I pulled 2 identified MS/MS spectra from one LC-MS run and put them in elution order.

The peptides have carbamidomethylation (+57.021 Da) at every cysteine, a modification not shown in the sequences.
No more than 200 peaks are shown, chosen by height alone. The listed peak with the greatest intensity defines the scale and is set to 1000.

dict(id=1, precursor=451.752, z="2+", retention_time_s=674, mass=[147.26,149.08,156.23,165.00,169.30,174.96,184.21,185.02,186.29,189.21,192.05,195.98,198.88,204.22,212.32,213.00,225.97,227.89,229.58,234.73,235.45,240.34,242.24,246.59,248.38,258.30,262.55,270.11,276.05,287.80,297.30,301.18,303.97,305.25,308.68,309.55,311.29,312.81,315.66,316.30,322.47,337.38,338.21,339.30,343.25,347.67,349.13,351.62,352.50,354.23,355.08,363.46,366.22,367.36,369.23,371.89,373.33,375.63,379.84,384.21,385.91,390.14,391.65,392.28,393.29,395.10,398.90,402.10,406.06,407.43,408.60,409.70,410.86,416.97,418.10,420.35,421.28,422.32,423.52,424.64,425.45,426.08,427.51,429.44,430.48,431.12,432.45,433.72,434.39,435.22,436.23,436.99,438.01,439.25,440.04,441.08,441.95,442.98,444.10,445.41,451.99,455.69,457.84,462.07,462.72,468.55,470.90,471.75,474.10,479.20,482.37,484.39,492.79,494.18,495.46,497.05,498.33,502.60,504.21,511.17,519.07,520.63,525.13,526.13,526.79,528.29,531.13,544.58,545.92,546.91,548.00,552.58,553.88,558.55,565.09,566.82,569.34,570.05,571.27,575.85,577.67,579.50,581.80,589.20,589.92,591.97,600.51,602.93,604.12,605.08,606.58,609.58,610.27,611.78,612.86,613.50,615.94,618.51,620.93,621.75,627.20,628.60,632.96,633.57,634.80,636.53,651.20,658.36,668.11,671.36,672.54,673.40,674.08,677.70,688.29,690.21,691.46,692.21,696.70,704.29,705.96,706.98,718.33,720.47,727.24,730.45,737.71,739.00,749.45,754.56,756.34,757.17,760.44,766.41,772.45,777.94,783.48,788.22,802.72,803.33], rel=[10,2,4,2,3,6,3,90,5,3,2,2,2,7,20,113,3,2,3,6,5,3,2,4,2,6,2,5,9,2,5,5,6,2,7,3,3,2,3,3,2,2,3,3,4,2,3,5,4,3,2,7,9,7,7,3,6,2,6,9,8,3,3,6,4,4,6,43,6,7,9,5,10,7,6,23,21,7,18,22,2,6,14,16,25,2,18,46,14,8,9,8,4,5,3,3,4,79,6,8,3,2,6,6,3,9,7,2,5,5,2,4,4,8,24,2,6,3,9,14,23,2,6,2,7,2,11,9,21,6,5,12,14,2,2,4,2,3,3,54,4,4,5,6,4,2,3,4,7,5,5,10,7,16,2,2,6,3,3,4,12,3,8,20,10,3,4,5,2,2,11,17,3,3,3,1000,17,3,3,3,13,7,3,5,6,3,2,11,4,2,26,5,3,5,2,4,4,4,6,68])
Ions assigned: 185.02 a2, 213.00 b2, 402.10 y8^2, 519.07 y5, 690.21 y7, 756.34 b8, 757.17 b8 M+1, 803.33 y8
Peptide matches:
1. VLGNGSVEK | 99%
Mods: none; Intensity explained: 51%; Organism: Trichococcus patagoniensis; Order taken from the database: G3-N4, G5-E8

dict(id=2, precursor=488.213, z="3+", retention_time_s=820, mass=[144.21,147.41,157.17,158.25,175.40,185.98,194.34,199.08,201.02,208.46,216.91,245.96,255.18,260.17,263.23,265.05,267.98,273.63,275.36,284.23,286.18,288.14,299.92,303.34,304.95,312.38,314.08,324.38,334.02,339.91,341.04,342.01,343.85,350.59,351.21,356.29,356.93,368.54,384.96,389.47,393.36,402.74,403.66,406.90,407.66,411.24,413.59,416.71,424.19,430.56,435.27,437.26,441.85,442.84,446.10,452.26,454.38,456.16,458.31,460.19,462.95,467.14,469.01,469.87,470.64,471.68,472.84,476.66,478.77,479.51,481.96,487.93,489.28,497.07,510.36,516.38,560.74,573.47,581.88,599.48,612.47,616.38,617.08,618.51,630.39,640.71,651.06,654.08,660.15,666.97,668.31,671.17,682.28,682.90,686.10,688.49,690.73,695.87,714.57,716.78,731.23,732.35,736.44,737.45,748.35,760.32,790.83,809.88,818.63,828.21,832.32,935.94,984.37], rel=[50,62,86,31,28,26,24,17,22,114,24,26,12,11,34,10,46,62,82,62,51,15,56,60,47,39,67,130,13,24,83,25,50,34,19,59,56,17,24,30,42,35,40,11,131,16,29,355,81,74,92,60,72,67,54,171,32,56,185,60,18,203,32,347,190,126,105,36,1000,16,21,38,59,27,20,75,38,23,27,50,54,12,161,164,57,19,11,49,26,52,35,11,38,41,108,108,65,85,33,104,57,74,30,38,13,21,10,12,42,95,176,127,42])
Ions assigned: 157.17 y1-H2O, 324.38 b7^2, 341.04 b4-H2O, 416.71 b9^2, 452.26 y9^2, 516.38 y4, 618.51 y12^2
Peptide matches:
1. LGGMSNSGEGGEDPR | 90%
Mods: none; Intensity explained: 14%; Organism: Trichococcus patagoniensis; Order taken from the database: L1-G3, M4-N6, G8-E9, E12-R15

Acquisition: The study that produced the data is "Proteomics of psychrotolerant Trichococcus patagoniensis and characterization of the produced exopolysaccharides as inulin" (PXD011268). Biological source: Trichococcus patagoniensis. The sample: strain: DSM 18806T; material: cells; treatment: growth at 30 °C; extract: French press lysate, in-gel tryptic digest; fraction: gel slice d. Digest: trypsin. Which instrument and fragmentation? LTQ Orbitrap and CID. Fragment masses are of low resolution, good to about 0.5 m/z.